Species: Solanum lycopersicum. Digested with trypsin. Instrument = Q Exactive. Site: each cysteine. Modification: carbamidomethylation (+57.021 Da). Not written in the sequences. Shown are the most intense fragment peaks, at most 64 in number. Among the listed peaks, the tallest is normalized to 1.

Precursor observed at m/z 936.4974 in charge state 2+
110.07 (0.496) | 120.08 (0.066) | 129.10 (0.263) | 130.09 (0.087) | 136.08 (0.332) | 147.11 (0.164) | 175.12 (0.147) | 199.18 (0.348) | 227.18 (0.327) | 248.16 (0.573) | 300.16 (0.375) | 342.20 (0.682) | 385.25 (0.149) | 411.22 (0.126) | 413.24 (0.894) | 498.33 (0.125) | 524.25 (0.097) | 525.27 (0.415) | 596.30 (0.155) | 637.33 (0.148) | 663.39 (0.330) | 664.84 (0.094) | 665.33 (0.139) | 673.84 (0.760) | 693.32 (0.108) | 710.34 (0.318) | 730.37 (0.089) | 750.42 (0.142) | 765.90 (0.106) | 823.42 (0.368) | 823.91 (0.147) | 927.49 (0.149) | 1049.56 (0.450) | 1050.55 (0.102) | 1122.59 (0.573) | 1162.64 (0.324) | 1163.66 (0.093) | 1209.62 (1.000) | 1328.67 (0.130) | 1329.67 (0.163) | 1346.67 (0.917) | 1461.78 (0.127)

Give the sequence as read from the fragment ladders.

The precursor's neutral mass is 1870.980 Da, given m/z 936.4974 and charge 2+.

y fragments, read from the C-terminus, starting with one water and one proton (19.018):
y1 147.11: +128.09 = K
y2 248.16: +101.05 = T
y3 411.22: +163.06 = Y
y4 525.27: +114.05 = N
y5 596.30: +71.03 = A
y6 710.34: +114.04 = N
y7 823.42: +113.08 = L/I
y ion 1122.59: +299.17 = a gap (could be L/I + W, in either order)
y ion 1209.62: +87.03 = S
y ion 1346.67: +137.05 = H
Remaining mass between the last y ion and MH+: 525.32 = residues not identified by this step

From the N-terminus, the b series, with one proton (1.007) as its origin:
b2 227.18: +226.17 = perhaps L/I + L/I
b3 342.20: +115.02 = D
b4 413.24: +71.04 = A
b6 663.39: +250.15 = a gap (could be H + L/I, in either order)
b7 750.42: +87.03 = S
b ion 1049.56: +299.14 = residues not identified by this step
b ion 1162.64: +113.08 = L/I
b ion 1461.78: +299.14 = residues not identified by this step
How far from the last b ion to MH+ minus water? 392.20 = residues not identified by this step

b 413.24 plus y 1346.67 differs from the neutral mass plus two protons by 113.08 = L/I

So far the sequence reads <226.17>DALHS<299.14>LNANYTK, with masses in place of the unread parts. Read L as L or I.

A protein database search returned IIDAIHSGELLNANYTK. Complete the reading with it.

II weighs 226.168, for the gap of 226.17.
GEL weighs 299.148, for the gap of 299.14.
Its calculated mass is 1870.979 Da, and the precursor gives 1870.980.

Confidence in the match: near certain, 99%
Matched peaks: {"imm(H)": 110.07, "y1-H2O": 129.10, "y1-NH3": 130.09, "imm(Y)": 136.08, "y1": 147.11, "a2": 199.18, "b2": 227.18, "y2": 248.16, "internal IDA": 300.16, "b3": 342.20, "a4": 385.25, "y3": 411.22, "b4": 413.24, "y4": 525.27, "y5": 596.30, "b6": 663.39, "y12-H2O^2": 664.84, "y12-NH3^2": 665.33, "y12^2": 673.84, "y6-NH3": 693.32, "y6": 710.34, "y13^2": 730.37, "b7": 750.42, "y14^2": 765.90, "y7": 823.42, "p-H2O^2": 927.49, "b10": 1049.56, "y10": 1122.59, "b11": 1162.64, "y11": 1209.62, "y12-H2O": 1328.67, "y12-NH3": 1329.67, "y12": 1346.67, "b14": 1461.78}